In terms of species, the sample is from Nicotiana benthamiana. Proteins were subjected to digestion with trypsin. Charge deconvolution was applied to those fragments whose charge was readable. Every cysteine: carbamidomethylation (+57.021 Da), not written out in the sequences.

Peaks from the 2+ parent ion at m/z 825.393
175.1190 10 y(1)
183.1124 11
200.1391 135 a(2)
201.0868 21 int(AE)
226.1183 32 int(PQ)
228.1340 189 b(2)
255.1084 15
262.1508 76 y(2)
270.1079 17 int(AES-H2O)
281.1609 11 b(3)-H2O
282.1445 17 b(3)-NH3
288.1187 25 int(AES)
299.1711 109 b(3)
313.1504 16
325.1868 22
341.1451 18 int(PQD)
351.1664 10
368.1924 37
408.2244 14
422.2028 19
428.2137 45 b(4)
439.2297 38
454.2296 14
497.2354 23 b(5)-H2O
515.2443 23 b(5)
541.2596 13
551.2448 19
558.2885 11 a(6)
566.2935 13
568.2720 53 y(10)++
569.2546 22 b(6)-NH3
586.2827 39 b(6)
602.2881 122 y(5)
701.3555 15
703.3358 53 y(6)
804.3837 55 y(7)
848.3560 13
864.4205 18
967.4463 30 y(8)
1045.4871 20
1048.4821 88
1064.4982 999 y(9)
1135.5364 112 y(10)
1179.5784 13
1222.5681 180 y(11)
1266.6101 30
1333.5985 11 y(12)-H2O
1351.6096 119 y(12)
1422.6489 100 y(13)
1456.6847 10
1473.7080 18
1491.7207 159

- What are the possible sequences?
  NLAESAPYTTPQDSR, 99%